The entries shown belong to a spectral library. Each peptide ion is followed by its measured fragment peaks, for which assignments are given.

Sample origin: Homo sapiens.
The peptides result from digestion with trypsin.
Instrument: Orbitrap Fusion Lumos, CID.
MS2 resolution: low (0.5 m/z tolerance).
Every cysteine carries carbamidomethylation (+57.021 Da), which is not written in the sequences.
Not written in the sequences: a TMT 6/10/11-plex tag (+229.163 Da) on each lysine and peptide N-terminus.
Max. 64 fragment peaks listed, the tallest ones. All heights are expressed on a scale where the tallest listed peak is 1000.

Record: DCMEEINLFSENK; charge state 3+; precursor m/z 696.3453
228.12 13;
313.30 19;
375.27 13;
376.26 109 y1;
418.39 23;
427.33 35 y5^2+;
447.68 27 b5^2+;
473.36 35 y2-NH3;
474.64 18;
475.36 19;
483.87 18;
490.33 278 y2;
491.32 25 y2 isotope;
504.30 179 b6^2+;
531.84 18;
537.85 12;
540.83 18;
561.33 238 b7^2+;
602.36 39 y3-NH3;
603.87 27;
608.86 27 b8-H2O^2+;
617.17 18;
617.89 1000 b8^2+;
619.33 132 y3;
620.32 13 y3 isotope;
636.27 12 b3;
639.91 30;
645.73 23;
664.41 18;
671.35 11;
674.42 15;
675.05 53;
676.02 15;
677.33 14;
678.62 30;
682.68 30;
684.66 164;
688.42 30 y4-H2O;
689.37 41 y4-NH3;
705.38 12;
706.41 267 y4;
707.42 38 y4 isotope;
725.94 59 b10-H2O^2+;
734.94 113 b10^2+;
765.25 25 b4;
790.51 79 b11-H2O^2+;
806.79 15;
835.41 41 y5-H2O;
836.46 53 y5-NH3;
853.46 161 y5;
854.42 31 y5 isotope;
856.55 72 b12^2+;
859.53 14;
894.36 107 b5;
895.35 17 b5 isotope;
966.55 16 y6;
1007.46 101 b6;
1008.40 17 b6 isotope;
1080.60 14 y7;
1121.43 108 b7;
1122.43 25 b7 isotope;
1234.52 82 b8;
1235.50 28 b8 isotope;
1381.62 16 b9
Match confidence: near certain, 99%

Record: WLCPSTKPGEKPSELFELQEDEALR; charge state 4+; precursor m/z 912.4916
359.22 67 y3;
376.30 109;
416.22 67 b1;
488.27 205 y4;
489.26 64 y4 isotope;
529.27 66 b2;
603.36 69 y5;
652.30 72;
658.32 150;
666.25 201 b7^2+;
666.90 245;
689.37 84 b3;
690.38 80;
707.98 69;
719.63 88 b13^3+;
732.30 64 y6;
733.47 119;
753.42 111;
762.66 321 b14^3+;
800.52 281 b15^3+;
808.11 160 b10^2+;
809.09 84;
840.39 102;
849.38 167 b16^3+;
860.45 96 y7;
863.84 76;
880.92 117;
883.37 96;
891.89 242 y19^3+;
892.93 342;
895.19 96;
901.16 65;
930.38 147;
935.98 78;
973.17 351;
980.26 64;
987.29 311;
1006.52 78;
1016.02 186;
1017.17 105;
1018.07 82;
1034.76 65;
1040.90 112;
1054.41 796;
1078.48 288 b13^2+;
1082.60 64;
1097.41 204;
1102.51 87 y9;
1118.15 125;
1121.16 193;
1140.55 302;
1143.65 74;
1149.87 67;
1150.62 72;
1158.85 714 y18^2+;
1159.66 321;
1164.44 1000;
1165.48 518;
1181.57 72;
1249.56 89 y10;
1250.60 108;
1338.43 83;
1363.73 78;
1481.00 72
Match confidence: near certain, 99%

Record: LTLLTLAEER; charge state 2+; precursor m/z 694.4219
230.19 84;
304.15 240 y2;
310.18 33;
315.25 51 a1;
343.24 126 b1;
376.22 61;
377.27 37;
400.24 40;
433.83 51;
444.25 68 b2;
472.30 41;
473.29 568;
474.31 83;
478.25 30;
492.86 494;
504.26 39 y4;
512.23 188;
513.28 59;
549.39 1000;
557.34 118 b3;
585.24 79;
588.32 141;
589.33 31;
598.02 63;
617.31 48 y5;
642.39 38 a4;
645.75 30;
654.57 52;
670.48 169 b4;
672.45 179;
673.33 62;
675.37 216;
676.42 73;
680.29 65;
682.53 77;
685.44 158 parent-H2O^2+;
704.08 195;
718.36 118 y6;
738.54 38;
747.62 124;
753.54 78 b5-H2O;
771.54 143 b5;
774.44 53;
796.50 73;
805.08 212;
831.43 129 y7;
853.54 59;
866.60 96 b6-H2O;
884.56 111 b6;
944.55 93 y8;
955.58 177 b7;
984.60 427;
985.62 102;
1045.57 332 y9;
1084.66 417 b8;
1097.58 521;
1098.56 194;
1158.60 67;
1213.73 136 b9;
1229.68 133;
1230.67 142;
1231.69 73;
1232.62 82;
1233.65 100
Match confidence: near certain, 99%

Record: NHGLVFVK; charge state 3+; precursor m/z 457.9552
175.05 30;
219.15 27;
230.15 36;
247.15 23;
269.72 84 b3^2+;
298.20 37;
312.12 161;
326.22 280 b4^2+;
361.64 145 y4^2+;
375.95 1000 b5^2+;
377.28 37;
385.73 136;
392.23 34;
413.65 20;
414.95 26;
422.71 20;
427.69 59;
428.31 35;
430.14 26;
433.81 59;
435.26 117;
436.39 27;
437.32 32;
440.00 121;
441.02 26;
442.15 130;
443.03 52;
444.09 20;
446.38 72;
447.37 30;
448.35 261;
449.28 390 b6^2+;
452.00 76;
475.34 243 y2;
476.21 27 y2 isotope;
481.24 20 b2;
484.46 74;
485.33 22;
486.23 29;
489.37 146;
490.41 47;
498.80 132 b7^2+;
499.41 34;
506.30 27;
522.35 28;
538.21 33 b3;
593.29 60;
594.27 27;
602.42 67;
621.50 37;
622.40 345 y3;
623.39 64 y3 isotope;
651.35 67 b4;
685.35 21;
721.46 99 y4;
722.46 32 y4 isotope;
740.39 42;
749.49 27;
750.46 44 b5;
756.40 30;
757.38 39;
758.35 34;
759.41 28;
760.35 23
Match confidence: near certain, 99%

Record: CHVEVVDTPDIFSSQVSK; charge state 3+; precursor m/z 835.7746
376.26 99 y1;
378.32 49 b4^2+;
427.63 75;
428.27 29;
463.32 491 y2;
464.31 109 y2 isotope;
477.42 44 b6^2+;
534.95 108 b7^2+;
562.33 250 y3;
563.36 106 y3 isotope;
576.53 72;
585.58 187 b8^2+;
660.18 27;
668.78 79 y10^2+;
669.40 130;
690.41 119 y4;
691.52 260 b10^2+;
719.70 61;
734.14 68;
739.36 29;
747.79 132 b11^2+;
748.42 251;
755.41 33 b4;
777.46 150 y5;
778.49 74 y5 isotope;
779.40 27;
807.66 37;
818.04 36;
821.34 53 b12^2+;
821.96 171;
824.14 79;
854.45 40 b5;
855.64 48;
856.46 84;
864.54 211 y6;
865.48 218;
890.91 72;
899.85 79;
908.19 28;
908.91 56;
953.49 64 b6;
954.55 58;
963.33 34;
964.00 205;
972.37 74 b15^2+;
973.02 384;
993.60 33 y7-H2O;
994.62 35 y7-NH3;
1008.44 27;
1011.56 150 y7;
1012.58 128;
1013.56 85;
1021.91 134 b16^2+;
1022.53 1000;
1056.94 77;
1066.08 256;
1068.50 64 b7;
1069.48 62;
1151.60 29 b8-H2O;
1152.53 29;
1169.47 117 b8;
1170.50 108 b8 isotope;
1336.74 65 y10;
1337.68 87
Match confidence: near certain, 99%